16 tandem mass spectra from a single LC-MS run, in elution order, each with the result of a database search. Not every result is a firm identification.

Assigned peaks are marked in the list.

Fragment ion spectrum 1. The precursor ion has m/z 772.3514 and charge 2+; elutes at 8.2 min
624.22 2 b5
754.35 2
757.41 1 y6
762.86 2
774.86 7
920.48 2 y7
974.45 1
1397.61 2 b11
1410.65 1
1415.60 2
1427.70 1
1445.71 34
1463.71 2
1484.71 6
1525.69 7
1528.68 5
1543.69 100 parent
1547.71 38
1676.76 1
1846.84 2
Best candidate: GRS(+79.97)QDYPDRLEK, probability 0.55

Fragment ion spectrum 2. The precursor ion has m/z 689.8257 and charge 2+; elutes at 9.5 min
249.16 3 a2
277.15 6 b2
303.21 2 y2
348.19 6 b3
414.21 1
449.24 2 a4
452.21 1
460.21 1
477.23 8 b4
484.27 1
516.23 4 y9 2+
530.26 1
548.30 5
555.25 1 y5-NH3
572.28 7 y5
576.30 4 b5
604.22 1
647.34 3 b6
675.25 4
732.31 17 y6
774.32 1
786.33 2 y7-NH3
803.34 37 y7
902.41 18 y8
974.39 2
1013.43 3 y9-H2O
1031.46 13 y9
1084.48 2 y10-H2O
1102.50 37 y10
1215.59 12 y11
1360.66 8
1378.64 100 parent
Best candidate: YLAEVAC(+57.02)GD(-18.01)DRK, probability 0.45 or YLAEVAC(+57.02)GDD(-18.01)RK, probability 0.45

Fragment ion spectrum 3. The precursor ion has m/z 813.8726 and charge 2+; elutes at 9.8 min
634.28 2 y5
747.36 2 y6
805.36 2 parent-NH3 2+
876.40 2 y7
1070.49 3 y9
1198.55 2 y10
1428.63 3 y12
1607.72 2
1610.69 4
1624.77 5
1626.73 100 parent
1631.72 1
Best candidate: (+27.99)-AVTEQGHELSNEER, probability 0.40

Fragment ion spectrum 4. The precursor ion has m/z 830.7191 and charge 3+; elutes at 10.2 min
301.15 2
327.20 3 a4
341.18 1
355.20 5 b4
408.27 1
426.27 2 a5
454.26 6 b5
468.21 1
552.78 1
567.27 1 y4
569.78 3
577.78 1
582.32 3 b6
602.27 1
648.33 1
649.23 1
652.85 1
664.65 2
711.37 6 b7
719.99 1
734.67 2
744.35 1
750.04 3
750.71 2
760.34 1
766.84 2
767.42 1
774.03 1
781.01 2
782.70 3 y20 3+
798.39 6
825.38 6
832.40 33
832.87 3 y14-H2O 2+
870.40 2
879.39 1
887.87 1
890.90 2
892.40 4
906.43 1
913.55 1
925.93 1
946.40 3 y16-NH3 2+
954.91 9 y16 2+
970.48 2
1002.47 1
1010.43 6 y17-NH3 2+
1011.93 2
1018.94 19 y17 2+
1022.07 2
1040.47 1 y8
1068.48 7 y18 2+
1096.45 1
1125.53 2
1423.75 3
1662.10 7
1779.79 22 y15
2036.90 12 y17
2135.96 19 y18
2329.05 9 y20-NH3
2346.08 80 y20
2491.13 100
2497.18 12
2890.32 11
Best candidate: GSPIVQEPEEASEPKEESS(+79.97)PRK, probability 0.75 or GSPIVQEPEEASEPKEES(+79.97)SPRK, probability 0.05

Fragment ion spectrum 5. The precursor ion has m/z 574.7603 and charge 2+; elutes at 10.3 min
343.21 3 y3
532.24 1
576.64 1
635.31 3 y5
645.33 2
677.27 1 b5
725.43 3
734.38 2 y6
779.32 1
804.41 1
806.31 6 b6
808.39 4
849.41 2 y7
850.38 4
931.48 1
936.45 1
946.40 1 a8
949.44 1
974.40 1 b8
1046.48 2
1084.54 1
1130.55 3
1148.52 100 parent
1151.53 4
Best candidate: C(+39.99)RDVYEPAR, probability 0.40

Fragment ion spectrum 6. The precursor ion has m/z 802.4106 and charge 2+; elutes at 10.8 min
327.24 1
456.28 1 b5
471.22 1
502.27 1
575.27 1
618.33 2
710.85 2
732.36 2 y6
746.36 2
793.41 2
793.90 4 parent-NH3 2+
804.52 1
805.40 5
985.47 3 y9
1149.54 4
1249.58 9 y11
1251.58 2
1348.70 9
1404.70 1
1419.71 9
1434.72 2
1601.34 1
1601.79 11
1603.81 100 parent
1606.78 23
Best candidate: LAAVTYN(-17.03)GVDNNKNK, probability 0.35

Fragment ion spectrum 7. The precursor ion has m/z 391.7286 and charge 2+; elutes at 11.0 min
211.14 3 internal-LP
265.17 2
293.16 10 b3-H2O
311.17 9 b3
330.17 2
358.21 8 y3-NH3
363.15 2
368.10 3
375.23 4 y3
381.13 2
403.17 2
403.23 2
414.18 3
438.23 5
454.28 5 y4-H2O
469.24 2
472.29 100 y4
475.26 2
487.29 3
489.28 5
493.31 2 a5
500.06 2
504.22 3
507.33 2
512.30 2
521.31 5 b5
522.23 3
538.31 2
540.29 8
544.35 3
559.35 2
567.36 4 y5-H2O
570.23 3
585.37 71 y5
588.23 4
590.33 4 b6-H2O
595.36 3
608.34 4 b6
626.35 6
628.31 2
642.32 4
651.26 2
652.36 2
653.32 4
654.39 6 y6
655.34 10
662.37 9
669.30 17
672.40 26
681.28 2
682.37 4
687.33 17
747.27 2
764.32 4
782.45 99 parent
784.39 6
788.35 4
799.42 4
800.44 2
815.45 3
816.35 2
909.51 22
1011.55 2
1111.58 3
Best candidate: QS(-18.01)LPLSR, probability 0.65

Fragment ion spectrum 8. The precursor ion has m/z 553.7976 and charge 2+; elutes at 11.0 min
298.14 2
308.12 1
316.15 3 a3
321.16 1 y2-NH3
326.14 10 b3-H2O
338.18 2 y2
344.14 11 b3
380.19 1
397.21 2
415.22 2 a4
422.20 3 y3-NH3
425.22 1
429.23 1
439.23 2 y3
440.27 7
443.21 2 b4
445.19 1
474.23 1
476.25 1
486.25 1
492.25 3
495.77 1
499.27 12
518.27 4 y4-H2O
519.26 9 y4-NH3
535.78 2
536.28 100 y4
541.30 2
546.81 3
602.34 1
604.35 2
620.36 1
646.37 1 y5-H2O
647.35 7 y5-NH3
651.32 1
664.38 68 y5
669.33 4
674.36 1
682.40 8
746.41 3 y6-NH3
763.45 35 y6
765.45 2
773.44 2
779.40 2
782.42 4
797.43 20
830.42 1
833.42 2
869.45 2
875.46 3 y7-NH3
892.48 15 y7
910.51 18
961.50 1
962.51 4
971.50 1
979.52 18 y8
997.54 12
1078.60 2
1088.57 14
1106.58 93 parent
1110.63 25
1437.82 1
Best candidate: (+27.99)-VSEVKPTYR, probability 0.90

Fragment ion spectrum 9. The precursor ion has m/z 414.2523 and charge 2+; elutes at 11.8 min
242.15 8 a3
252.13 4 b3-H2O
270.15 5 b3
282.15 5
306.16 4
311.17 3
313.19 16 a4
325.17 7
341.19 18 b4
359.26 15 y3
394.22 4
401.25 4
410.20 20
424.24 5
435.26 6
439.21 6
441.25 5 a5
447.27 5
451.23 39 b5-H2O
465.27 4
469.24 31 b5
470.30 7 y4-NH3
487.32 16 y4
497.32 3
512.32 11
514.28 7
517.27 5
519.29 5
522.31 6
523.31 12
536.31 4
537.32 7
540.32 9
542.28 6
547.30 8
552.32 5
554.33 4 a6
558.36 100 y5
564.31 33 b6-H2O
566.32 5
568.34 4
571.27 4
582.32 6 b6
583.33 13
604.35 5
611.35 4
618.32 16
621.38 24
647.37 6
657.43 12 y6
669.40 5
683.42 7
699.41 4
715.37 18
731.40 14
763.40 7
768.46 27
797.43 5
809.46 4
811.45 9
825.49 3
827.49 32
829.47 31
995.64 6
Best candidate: ST(-18.01)VAQLVK, probability 0.50 or S(-18.01)TVAQLVK, probability 0.40

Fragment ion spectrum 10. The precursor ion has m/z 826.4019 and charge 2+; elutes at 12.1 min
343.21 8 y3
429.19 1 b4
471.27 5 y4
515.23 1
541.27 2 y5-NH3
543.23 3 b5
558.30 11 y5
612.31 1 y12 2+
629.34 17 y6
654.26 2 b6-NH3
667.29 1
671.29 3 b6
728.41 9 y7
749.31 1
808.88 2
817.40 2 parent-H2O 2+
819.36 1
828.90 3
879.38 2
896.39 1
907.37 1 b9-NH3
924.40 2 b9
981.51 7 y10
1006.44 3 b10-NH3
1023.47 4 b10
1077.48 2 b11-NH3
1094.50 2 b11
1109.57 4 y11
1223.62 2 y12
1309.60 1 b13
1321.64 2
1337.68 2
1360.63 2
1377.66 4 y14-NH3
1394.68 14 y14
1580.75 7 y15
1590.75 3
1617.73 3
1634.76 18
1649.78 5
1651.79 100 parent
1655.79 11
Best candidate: AWGNNQD(-18.01)GVVASQPAR, probability 0.85

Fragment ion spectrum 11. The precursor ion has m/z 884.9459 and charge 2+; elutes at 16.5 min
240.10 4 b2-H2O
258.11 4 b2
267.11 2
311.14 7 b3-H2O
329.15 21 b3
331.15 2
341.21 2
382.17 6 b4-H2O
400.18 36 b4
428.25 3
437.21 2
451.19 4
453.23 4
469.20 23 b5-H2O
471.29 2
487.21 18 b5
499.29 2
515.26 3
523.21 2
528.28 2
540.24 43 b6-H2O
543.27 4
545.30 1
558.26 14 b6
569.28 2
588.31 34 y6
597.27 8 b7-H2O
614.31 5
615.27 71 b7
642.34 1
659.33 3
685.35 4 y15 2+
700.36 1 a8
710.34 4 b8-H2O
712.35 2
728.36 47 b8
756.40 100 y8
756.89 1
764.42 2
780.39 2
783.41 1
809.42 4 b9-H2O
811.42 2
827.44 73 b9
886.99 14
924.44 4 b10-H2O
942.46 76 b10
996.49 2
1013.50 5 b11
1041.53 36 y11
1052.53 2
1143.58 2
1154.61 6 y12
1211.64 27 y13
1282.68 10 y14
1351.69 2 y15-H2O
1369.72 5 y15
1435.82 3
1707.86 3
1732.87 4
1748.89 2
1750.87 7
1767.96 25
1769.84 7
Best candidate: (+27.99)-QTAASAGLVDAPAPSAASR, probability 0.90

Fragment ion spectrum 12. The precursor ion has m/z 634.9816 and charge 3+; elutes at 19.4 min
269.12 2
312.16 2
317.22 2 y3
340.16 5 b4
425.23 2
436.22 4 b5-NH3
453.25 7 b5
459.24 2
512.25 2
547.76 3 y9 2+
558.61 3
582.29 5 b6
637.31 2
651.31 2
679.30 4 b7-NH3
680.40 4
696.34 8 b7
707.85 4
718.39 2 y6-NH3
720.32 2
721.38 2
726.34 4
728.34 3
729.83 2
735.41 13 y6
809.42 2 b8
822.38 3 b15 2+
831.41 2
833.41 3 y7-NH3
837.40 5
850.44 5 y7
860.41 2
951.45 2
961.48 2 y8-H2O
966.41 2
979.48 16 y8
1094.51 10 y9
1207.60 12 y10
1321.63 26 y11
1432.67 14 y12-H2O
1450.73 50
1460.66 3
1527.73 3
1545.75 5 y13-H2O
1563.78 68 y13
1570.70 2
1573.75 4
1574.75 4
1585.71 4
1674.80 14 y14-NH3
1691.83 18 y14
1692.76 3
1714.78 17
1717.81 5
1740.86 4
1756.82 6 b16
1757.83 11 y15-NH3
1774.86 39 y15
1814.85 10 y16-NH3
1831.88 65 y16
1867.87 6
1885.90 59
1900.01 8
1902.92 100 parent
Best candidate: AGT(-18.01)QIENIDEDFRDGLK, probability 0.80

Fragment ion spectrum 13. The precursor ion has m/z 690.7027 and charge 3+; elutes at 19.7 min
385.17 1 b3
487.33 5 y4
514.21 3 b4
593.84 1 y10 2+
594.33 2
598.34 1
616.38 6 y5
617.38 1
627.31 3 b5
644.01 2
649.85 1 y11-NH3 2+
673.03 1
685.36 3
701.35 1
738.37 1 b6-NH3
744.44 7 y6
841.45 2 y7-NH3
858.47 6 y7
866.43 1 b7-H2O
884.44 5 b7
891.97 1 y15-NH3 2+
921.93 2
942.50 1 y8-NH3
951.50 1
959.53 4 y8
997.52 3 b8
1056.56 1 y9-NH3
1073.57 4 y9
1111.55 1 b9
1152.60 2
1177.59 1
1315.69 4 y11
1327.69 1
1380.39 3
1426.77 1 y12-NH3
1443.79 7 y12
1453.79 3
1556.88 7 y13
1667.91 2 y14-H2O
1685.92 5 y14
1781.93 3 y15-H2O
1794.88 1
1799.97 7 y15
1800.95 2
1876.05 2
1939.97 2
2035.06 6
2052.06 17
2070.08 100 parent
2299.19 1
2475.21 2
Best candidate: (+27.99)-IENELKEINTNQEALKR, probability 0.90

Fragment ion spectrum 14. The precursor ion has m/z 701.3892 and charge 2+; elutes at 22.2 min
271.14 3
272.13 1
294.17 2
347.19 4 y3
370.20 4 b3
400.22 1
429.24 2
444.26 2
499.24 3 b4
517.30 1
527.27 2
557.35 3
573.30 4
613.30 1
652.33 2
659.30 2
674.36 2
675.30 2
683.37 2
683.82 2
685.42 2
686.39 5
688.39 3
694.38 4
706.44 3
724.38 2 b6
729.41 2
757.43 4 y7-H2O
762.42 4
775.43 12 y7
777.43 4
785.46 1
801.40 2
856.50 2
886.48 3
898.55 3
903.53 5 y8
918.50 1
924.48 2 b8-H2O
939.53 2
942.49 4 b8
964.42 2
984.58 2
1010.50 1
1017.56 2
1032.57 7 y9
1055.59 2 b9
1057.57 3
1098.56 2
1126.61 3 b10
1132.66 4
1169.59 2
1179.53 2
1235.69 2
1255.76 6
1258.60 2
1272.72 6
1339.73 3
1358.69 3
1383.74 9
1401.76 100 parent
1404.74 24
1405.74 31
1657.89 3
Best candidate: (+27.99)-IEVEKPFAIAKE, probability 0.85

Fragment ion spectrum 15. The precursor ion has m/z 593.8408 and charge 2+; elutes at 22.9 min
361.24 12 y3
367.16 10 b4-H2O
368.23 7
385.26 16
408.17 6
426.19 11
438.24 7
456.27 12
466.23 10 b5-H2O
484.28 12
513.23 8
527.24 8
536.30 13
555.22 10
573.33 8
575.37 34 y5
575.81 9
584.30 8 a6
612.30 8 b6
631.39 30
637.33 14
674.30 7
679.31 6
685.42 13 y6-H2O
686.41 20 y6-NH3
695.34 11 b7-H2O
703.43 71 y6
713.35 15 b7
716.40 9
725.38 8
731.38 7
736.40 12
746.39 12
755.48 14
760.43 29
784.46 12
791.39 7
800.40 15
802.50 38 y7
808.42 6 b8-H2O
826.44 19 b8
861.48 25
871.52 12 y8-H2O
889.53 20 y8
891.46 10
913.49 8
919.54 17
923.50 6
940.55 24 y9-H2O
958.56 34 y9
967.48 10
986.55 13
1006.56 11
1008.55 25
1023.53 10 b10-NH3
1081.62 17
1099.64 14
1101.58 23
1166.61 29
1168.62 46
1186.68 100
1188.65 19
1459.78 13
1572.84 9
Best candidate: DLS(-18.01)SVQTLLTK, probability 0.60 or DLSS(-18.01)VQTLLTK, probability 0.25

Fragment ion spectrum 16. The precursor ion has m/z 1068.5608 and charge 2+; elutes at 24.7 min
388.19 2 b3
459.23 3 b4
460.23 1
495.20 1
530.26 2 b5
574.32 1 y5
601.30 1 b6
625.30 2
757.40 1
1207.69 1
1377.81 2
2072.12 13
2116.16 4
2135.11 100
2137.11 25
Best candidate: (+27.99)-M(+15.99)VLAAAGGVEHQQLLDLAQK, probability 0.40

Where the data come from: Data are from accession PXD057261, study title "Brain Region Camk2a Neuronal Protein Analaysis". Sample source (organism): Mus musculus. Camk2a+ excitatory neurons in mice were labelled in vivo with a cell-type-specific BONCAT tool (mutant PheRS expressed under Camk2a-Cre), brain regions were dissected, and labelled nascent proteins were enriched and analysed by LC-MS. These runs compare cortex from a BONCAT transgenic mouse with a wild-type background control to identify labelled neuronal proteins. Recorded for this sample: extract: BONCAT-labelled protein enrichment (DBCO beads). Digestion protease: trypsin. Note that the instrument was timsTOF Pro.